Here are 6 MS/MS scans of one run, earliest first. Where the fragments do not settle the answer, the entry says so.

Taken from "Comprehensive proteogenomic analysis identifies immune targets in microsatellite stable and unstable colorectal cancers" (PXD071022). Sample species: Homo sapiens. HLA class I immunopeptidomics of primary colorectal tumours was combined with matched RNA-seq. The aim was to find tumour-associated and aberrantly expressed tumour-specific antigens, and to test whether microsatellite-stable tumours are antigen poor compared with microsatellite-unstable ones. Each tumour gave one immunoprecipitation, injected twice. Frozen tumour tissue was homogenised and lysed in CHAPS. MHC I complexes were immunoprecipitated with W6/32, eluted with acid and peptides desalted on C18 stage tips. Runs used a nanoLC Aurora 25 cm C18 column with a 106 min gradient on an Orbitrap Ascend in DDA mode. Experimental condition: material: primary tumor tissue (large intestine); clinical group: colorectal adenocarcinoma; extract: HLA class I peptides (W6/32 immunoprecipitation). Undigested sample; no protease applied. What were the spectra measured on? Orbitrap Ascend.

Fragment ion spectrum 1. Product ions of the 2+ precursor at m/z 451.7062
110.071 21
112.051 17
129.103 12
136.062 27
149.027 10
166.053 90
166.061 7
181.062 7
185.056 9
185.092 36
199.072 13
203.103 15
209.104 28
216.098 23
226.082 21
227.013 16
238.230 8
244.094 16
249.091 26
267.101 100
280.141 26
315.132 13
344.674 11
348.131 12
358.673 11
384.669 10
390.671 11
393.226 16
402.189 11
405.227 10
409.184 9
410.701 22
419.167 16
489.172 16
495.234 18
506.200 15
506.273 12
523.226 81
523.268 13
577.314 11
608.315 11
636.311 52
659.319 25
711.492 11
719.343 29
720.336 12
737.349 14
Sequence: NEAHAITM[+15.9949] [confident]
Modified residues: oxidation on M8; Chemical formula: C36H59N11O14S; Share of listed intensity explained: 65%; From protein: ATP-dependent DNA helicase Q1 (RECQL, P46063)
Peak labels: 166.053 = y_1, 267.101 = y_2, 659.319 = y_6, 244.094 = b_2, 315.132 = b_3, 523.226 = b_5, 636.311 = b_6, 203.103 = y_2-CH4SO, 249.091 = y_2-H2O, 226.082 = b_2-H2O, 506.200 = b_5-NH3, 719.343 = b_7-H2O, 720.336 = b_7-NH3, 216.098 = a_2, 495.234 = a_5, 608.315 = a_6, 209.104 = internal AH, 280.141 = internal AHA, 393.226 = internal AHAI, 409.184 = internal EAHA, 110.071 = imm H

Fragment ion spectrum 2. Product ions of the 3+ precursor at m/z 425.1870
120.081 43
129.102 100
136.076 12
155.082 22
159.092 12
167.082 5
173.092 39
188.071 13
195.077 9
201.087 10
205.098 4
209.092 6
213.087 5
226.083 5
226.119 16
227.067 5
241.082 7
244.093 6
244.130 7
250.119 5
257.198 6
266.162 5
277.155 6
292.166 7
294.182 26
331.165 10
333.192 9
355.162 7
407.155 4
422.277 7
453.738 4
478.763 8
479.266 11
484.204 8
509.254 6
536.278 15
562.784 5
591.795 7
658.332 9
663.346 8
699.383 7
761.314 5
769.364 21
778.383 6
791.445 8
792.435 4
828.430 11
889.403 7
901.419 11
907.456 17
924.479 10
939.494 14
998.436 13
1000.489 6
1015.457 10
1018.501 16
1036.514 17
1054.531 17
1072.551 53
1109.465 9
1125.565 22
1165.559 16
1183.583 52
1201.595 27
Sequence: EENDQSTHKW [fairly confident]
Modified residues: none; Chemical formula: C53H76N16O21; Share of listed intensity explained: 11%; From protein: YEATS domain-containing protein 2 (YEATS2, Q9ULM3)
Peak labels: 205.098 = y_1, 333.192 = y_2, 658.332 = y_5, 901.419 = y_7, 1015.457 = y_8, 769.364 = y_6-NH3, 998.436 = y_8-NH3, 241.082 = b_2-H2O, 159.092 = imm W

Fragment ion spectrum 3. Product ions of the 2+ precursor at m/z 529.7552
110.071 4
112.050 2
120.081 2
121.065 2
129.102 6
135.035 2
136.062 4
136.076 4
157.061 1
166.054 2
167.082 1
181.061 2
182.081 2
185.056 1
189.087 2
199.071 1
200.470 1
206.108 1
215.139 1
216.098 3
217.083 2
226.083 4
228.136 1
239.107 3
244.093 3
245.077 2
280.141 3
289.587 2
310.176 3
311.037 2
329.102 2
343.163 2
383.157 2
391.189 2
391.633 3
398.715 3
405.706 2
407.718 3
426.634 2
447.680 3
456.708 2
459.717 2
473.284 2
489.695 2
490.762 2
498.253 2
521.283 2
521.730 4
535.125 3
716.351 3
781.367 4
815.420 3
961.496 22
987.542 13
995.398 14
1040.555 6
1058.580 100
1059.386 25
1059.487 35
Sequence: NEVM[+15.9949]MKKY [tentative] or NEVMM[+15.9949]KKY [tentative]
The site of the modification is ambiguous.
From protein: Rab11 family-interacting protein 1 (RAB11FIP1, Q6WKZ4)
Peak labels, assuming the first: 182.081 = y_1, 310.176 = y_2, 716.351 = y_5, 815.420 = y_6, 244.093 = b_2, 343.163 = b_3, 226.083 = b_2-H2O, 216.098 = a_2, 136.076 = imm Y

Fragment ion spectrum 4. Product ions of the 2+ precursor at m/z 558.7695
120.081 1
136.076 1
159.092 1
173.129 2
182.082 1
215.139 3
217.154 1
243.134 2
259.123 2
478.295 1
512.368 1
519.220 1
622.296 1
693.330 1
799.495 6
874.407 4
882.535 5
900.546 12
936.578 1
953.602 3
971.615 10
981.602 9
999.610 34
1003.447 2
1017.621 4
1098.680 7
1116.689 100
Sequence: IENQIHEAY [fairly confident]
Modified residues: none; Chemical formula: C49H73N13O17; Share of listed intensity explained: 7%; From protein: 2-oxoglutarate receptor 1 (OXGR1, Q96P68)
Peak labels: 182.082 = y_1, 519.220 = y_4, 874.407 = y_7, 1003.447 = y_8, 243.134 = b_2, 215.139 = a_2, 136.076 = imm Y
Probably mixed in: RVKKTWTVV, 2+, precursor 558.85. Ions: 217.154 = y_2, 512.368 = b_4, 799.495 = b_6, 900.546 = b_7, 999.610 = b_8

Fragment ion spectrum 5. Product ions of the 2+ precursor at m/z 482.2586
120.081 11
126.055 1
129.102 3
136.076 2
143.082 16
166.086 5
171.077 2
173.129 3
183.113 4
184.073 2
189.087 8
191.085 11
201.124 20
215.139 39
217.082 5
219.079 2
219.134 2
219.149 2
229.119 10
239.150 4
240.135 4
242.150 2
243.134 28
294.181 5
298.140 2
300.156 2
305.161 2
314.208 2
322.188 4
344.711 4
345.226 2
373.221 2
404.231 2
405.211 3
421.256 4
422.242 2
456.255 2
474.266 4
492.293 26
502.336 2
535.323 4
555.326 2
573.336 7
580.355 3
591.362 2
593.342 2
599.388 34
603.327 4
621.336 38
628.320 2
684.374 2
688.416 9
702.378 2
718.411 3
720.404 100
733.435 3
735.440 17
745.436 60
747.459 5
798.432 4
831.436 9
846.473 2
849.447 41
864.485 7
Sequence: SMGPVRVAF [confident]
Modified residues: none; Chemical formula: C43H70N12O11S; Share of listed intensity explained: 22%; From protein: CCN family member 2 (CCN2, P29279)
Peak labels: 166.086 = y_1, 492.293 = y_4, 591.362 = y_5, 688.416 = y_6, 344.711 = y_6^2, 745.436 = y_7, 373.221 = y_7^2, 219.079 = b_2, 628.320 = b_6, 798.432 = b_8, 191.085 = a_2, 120.081 = imm F
Probably mixed in: VESLIQKF, 2+, precursor 482.28. Ions: 229.119 = b_2, 294.181 = y_2, 422.242 = y_3, 535.323 = y_4, 735.440 = y_6, 864.485 = y_7

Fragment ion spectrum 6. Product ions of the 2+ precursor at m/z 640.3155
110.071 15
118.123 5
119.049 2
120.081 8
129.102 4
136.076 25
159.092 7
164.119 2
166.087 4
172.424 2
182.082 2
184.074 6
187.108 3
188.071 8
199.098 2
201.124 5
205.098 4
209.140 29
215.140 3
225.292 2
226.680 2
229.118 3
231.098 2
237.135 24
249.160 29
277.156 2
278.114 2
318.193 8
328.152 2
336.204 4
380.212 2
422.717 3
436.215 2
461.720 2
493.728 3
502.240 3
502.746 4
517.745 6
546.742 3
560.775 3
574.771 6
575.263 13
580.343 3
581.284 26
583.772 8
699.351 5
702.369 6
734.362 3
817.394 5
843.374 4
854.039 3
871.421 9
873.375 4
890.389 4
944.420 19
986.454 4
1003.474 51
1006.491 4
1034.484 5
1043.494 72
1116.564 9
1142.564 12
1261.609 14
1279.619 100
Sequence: HVVTFDYRGW [confident]
Modified residues: none; Chemical formula: C61H82N16O15; Share of listed intensity explained: 58%; From protein: Lysophosphatidylserine lipase ABHD12 (ABHD12, Q8N2K0)
Peak labels: 205.098 = y_1, 581.284 = y_4, 843.374 = y_6, 944.420 = y_7, 1043.494 = y_8, 1142.564 = y_9, 237.135 = b_2, 336.204 = b_3, 699.351 = b_6, 318.193 = b_3-H2O, 209.140 = a_2, 1279.619 = precursor, 201.124 = internal VT, 110.071 = imm H, 120.081 = imm F, 136.076 = imm Y, 159.092 = imm W
Probably mixed in: YIWDRHYNI, 2+, precursor 640.31. Ions: 277.156 = b_2, 702.369 = y_5, 734.362 = b_5, 817.394 = y_6, 871.421 = b_6, 1003.474 = y_7, 1034.484 = b_7, 1116.564 = y_8